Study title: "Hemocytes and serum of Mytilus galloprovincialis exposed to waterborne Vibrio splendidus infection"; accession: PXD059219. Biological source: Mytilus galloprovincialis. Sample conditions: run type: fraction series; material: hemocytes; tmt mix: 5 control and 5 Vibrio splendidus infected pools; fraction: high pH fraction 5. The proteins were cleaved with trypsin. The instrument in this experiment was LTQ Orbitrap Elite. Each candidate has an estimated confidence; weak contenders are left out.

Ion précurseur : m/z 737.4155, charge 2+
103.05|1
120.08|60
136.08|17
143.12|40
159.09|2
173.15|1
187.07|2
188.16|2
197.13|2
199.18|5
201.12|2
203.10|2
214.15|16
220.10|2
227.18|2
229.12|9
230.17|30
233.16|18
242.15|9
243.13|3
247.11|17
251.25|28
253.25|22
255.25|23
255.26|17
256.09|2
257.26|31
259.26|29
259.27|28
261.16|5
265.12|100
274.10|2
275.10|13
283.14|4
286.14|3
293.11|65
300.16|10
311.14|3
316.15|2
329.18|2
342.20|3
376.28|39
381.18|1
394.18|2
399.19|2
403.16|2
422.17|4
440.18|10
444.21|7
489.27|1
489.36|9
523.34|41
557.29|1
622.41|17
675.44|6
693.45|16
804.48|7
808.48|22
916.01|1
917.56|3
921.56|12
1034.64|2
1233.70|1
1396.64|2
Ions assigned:
- y_1 +K[TMT6plex], 376.28
- y_2 +F, 523.34
- y_3 +V, 622.41
- y_4 +A, 693.45
- y_5 +D, 808.48
- y_6 +I, 921.56
- y_7 +I, 1034.64
- b_2 +EY, 293.11
- b_3 +F, 440.18
- y_4-H2O, 675.44
- b_2-H2O, 275.10
- b_3-H2O, 422.17
- a_2, 265.12
- internal DA, 187.07
- internal II-CO, 199.18
- internal ID-CO, 201.12
- internal II, 227.18
- internal ID, 229.12
- internal FI-CO, 233.16
- internal FI, 261.16
- internal YF-CO, 283.14
- internal DAV, 286.14
- internal IDA, 300.16
- internal YF, 311.14
- internal IID, 342.20
- internal FIID, 489.27
- imm F, 120.08
- imm Y, 136.08
- whole tag, 230.17
Peptide: EYFIIDAVFK[TMT6plex] - secure, 99%
PTMs: a TMT 6/10/11-plex tag on K10 | Molecular formula: C70[13C]4H109N12[15N]O18 | Share of listed intensity explained: 62% | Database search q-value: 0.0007 | Protein's organism: Mytilus galloprovincialis | Order taken from the database: E1-Y2